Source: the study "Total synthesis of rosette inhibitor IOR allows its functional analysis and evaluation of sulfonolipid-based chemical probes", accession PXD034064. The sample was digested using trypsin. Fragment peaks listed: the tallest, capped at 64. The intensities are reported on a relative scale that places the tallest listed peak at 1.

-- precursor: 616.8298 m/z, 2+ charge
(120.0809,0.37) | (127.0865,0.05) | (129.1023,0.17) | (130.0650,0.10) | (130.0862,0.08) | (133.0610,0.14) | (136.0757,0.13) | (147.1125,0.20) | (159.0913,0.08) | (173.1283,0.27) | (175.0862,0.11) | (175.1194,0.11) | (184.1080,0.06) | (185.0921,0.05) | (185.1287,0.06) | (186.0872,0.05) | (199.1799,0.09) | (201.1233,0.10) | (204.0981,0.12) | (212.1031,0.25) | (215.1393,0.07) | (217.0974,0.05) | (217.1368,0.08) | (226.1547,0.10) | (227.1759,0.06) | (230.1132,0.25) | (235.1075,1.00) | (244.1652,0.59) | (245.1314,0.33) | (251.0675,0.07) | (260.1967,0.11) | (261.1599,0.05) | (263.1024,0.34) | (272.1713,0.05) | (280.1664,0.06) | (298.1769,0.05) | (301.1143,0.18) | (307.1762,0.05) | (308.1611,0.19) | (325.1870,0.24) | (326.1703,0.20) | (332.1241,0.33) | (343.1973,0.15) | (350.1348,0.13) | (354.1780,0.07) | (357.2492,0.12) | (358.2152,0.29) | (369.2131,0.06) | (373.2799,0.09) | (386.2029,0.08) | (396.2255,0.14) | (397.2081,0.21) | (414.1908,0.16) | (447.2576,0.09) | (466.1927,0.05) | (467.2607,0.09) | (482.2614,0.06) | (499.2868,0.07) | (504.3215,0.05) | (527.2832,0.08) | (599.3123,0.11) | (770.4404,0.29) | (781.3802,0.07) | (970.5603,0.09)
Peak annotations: 147.1125 -> y1, 244.1652 -> y2, 357.2492 -> y3, 770.4404 -> y7, 970.5603 -> y9, 263.1024 -> b2, 350.1348 -> b3, 129.1023 -> y1-H2O, 130.0862 -> y1-NH3, 226.1547 -> y2-H2O, 332.1241 -> b3-H2O, 235.1075 -> a2, 301.1143 -> internal-GQD, 386.2029 -> internal-SIGQ, 120.0809 -> F immonium
Candidate peptides: {"DFSIGQDILPK": 0.99}
Modified residues: none; Chemical formula: C56H89N13O18; Theoretical neutral mass: 1231.6449 Da; Mass error: +0.2 ppm; Explained intensity: 43%; From protein: 60S ribosomal protein L7a (PTSG_08109, F2UI08); Protein's organism: Salpingoeca rosetta; Observed mass: 1231.645 Da; Order not fixed by the main ion series: D1-F2, G5-I8